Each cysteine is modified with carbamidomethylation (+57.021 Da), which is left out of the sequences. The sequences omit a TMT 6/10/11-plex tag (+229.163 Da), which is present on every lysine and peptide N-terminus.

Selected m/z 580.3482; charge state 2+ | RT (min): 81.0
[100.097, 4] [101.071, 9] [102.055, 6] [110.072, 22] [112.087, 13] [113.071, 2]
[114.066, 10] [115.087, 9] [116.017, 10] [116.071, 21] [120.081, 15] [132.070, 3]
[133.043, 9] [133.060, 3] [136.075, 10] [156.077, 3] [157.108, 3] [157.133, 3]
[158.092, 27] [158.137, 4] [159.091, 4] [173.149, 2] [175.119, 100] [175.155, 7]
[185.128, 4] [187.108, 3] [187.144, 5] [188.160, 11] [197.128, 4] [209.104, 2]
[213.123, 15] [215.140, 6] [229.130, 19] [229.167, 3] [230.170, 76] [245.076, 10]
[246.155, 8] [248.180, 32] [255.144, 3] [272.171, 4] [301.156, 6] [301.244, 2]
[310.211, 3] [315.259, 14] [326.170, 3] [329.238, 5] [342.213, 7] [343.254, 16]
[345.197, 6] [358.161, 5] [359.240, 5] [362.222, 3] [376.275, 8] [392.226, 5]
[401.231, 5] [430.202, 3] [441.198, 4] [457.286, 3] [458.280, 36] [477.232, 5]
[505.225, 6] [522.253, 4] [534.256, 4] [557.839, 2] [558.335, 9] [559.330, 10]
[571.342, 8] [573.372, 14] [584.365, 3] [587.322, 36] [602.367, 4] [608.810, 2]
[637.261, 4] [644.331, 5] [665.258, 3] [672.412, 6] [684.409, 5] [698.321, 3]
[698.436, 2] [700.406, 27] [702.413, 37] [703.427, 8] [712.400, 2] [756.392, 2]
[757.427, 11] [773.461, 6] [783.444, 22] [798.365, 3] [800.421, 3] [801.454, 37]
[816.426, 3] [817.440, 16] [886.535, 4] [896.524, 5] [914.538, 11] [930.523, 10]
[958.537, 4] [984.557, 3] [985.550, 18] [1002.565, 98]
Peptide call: LDELTLAR
Estimated confidence: 0.99
Formula: C48[13C]4H91N12[15N]O16 | Theoretical neutral mass: 1158.6811 Da | Error: +0.6 ppm | Bond coverage: 7 of 7 | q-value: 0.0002 | Specificity: one end was not made by the enzyme | Residues whose order the peaks leave open: none
Peaks accounted for: 102.06 immonium E, 112.09 immonium R-NH3, 157.11 y1-H2O, 157.13 int. LA-CO, 158.09 y1-NH3, 175.12 y1, 185.13 int. LA, 187.14 int. LT-CO, 197.13 int. LT-H2O, 215.14 int. LT, 229.13 y2-NH3, 230.17 cleaved tag, 245.08 int. DE, 246.16 y2, 315.26 a1, 342.21 y3-NH3, 343.25 b1, 358.16 int. DEL, 359.24 y3, 458.28 b2, 559.33 a3, 571.34 precursor-H2O(2+), 573.37 y5, 587.32 b3, 672.41 a4, 684.41 y6-H2O, 700.41 b4, 702.41 y6, 773.46 a5, 783.44 b5-H2O, 800.42 y7-NH3, 801.45 b5, 817.44 y7, 896.52 b6-H2O, 914.54 b6

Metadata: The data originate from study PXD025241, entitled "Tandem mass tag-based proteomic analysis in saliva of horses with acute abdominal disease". Sampled organism(s): Equus caballus. Sample details: material: saliva; mixed conditions: acute abdominal disease and healthy horses with pooled internal standard. Enzymatic digestion was performed using trypsin. Instrument for these spectra: Q Exactive Plus.